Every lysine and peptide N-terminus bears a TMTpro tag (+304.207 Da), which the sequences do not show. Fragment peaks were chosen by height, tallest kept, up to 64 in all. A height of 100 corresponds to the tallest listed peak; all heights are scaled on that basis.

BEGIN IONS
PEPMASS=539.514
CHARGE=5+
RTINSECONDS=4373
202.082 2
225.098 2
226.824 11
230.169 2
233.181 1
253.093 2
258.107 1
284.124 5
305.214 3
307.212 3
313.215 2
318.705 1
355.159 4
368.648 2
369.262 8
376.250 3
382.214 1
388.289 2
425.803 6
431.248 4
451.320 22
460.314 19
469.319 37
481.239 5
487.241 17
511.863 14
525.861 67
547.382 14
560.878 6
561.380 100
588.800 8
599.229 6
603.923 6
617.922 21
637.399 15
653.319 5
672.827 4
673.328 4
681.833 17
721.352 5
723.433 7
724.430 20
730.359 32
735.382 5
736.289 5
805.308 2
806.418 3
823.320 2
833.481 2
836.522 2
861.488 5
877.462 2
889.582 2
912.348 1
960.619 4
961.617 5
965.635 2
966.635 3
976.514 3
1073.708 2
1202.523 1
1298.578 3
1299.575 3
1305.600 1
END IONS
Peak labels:
451.320: y1 +K
637.399: y2 +W
724.430: y3 +S
861.488: y4 +H
431.248: y4++
976.514: y5 +D
588.800: y7++ +AE
653.319: y8++ +E
681.833: y9++ +G
730.359: y10++ +P
487.241: y10+++
369.262: b1++ +K
425.803: b2++ +I
469.319: b3++ +S
525.861: b4++ +L
561.380: b5++ +A
617.922: b6++ +L
672.827: y9-H2O++
721.352: y10-H2O++
460.314: b3-H2O++
225.098: int(HS)
253.093: int(DH)
258.107: int(GEA)
284.124: int(PGE)
355.159: int(PGEA)
599.229: int(PGEAED)
305.214: whole tag
673.328: y9-H2O++ 13C
Rank 1: KISLALPGEAEDHSWK
Conf.: almost certain, 99%
Formula: C104[13C]21H200N24[15N]6O34; Calculated monoisotopic mass: 2692.5370 Da; Bonds covered: 14 of 15; Protein match: 30S ribosomal protein S1 (B9G79_12765, A0A1Z3NA98); Protein's organism: Bdellovibrio bacteriovorus; Order taken from the database: A10-E11

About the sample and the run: Organism of origin: Bdellovibrio bacteriovorus HD100. Experimental condition: strain: HD100 and K-12 MG1655; material: cell pellet; genotype: wild type; medium: Ca/HEPES buffer. Cleaved with trypsin. Run on Orbitrap Fusion Lumos.